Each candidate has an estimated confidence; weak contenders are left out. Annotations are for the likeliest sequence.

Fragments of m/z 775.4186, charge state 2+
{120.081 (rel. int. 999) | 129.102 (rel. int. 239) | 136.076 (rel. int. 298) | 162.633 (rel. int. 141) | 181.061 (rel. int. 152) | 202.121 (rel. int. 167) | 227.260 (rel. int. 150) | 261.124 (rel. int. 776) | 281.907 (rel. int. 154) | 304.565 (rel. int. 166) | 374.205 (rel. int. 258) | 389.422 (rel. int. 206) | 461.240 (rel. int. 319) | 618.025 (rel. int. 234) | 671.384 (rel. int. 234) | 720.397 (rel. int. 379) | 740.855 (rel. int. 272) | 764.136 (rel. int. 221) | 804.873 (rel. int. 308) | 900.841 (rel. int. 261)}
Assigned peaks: F immonium (120.081) | y1-H2O (129.102) | b2 (261.124) | b3 (374.205) | b4 (461.240) | y7 (720.397)
Putative peptide: (ac)-AFLSQLQGGFAQLK
Confidence: 0.90
Elemental formula: C72H112N18O20
Monoisotopic mass: 1548.8300 Da
Precursor mass error: -4.8 ppm
Share of listed intensity explained: 50%
Backbone bonds with an ion: 4 of 13
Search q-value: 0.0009
Species: Caenorhabditis elegans

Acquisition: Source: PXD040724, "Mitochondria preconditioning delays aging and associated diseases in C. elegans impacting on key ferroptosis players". The sample is from Caenorhabditis elegans. Conditions of this sample: material: whole worms; extract: tryptic digest of worm lysate. The digestion used trypsin. Source instrument: Q Exactive.